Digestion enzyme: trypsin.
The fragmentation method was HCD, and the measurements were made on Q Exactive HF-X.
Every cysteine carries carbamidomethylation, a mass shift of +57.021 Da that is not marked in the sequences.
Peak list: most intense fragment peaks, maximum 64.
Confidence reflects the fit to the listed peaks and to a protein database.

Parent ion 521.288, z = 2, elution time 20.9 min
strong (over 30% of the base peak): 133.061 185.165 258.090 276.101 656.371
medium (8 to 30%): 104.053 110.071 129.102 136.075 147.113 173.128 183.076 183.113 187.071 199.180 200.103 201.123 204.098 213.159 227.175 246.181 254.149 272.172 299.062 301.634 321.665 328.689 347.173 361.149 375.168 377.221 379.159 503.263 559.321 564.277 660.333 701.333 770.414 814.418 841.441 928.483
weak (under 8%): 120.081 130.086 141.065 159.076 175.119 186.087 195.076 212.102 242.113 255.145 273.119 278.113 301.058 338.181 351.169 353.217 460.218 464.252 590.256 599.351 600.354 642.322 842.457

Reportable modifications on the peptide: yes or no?
No modification to report.

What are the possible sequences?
{"ISANPSSIPR": "very high"}

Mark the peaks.
173.13 is a2, 175.12 is y1, 183.11 is b2-H2O, 201.12 is b2, 254.15 is b3-H2O, 255.15 is y2-NH3, 272.17 is y2, 273.12 is internal SAN, 328.69 is y6++, 559.32 is y5, 656.37 is y6, 928.48 is y9

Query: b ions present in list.
b2.

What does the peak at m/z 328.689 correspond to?
m/z 328.689 is labelled y6++, which refers to the last 6 residues (PSSIPR), charge 2+.